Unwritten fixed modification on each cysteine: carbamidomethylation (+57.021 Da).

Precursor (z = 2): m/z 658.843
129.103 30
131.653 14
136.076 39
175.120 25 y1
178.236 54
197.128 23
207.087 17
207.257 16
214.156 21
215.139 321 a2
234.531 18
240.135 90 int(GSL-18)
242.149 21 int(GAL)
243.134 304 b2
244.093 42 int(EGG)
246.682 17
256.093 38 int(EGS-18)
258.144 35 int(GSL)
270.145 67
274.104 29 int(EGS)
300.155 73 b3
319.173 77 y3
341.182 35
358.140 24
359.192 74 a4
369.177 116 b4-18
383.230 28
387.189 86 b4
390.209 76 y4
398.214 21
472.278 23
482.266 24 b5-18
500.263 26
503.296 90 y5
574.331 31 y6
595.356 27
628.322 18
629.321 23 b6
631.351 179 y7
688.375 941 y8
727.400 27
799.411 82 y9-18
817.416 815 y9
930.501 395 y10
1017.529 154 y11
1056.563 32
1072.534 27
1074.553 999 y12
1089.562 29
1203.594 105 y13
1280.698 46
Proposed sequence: LEGSLEGGALAGSR [0.99]
Chemical formula: C54H93N17O21 | Monoisotopic mass: 1315.6732 Da | Protein's organism: Trichoplusia ni

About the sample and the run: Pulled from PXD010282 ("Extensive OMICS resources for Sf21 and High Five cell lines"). The study's record names Spodoptera frugiperda and Trichoplusia ni. Sample conditions: strain: High Five; material: cells; extract: tryptic peptides, high pH reversed-phase prefractionated; method: MaxQuant Andromeda peak list, HCD FTMS. Digestion protease: trypsin. Multiply charged fragments may be listed at their singly charged m/z, since the data were charge-deconvoluted.